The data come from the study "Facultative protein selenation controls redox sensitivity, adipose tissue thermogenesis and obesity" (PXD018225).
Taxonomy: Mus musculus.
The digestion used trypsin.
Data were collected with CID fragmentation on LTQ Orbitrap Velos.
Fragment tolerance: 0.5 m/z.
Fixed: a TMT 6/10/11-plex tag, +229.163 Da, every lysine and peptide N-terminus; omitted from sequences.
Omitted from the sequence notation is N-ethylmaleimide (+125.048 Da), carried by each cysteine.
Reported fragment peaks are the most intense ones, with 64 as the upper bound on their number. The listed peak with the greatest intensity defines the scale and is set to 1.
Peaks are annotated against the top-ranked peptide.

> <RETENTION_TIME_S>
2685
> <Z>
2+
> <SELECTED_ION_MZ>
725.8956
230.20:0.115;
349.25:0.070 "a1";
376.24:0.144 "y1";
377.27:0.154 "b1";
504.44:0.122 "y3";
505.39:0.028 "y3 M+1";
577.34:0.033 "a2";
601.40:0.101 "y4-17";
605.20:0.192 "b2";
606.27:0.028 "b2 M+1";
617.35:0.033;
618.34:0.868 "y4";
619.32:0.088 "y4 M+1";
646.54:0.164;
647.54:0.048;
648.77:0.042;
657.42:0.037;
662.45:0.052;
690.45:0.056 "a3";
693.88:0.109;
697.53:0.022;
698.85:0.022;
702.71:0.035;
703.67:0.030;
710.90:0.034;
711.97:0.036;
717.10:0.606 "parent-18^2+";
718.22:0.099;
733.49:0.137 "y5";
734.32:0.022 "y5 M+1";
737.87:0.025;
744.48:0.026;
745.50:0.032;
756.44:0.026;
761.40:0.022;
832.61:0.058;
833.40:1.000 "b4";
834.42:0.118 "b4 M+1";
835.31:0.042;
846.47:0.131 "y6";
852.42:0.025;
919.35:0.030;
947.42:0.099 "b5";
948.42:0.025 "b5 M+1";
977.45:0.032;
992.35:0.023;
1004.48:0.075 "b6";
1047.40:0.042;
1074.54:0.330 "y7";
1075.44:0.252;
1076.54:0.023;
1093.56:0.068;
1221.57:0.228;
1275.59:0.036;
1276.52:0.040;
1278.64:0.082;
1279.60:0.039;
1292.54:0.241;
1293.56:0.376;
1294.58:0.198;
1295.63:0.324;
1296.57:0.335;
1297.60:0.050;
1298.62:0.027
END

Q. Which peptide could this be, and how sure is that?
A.
* FCLDNGAK, probability 99%

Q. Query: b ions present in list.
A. b1, b2, b4, b5 and b6.

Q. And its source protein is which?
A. Phosphoglycerate kinase 1 (Pgk1, P09411), residues 49 to 56.

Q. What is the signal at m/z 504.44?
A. The peak at m/z 504.44 is assigned to y3, which represents the last 3 residues (GAK), charge 1+.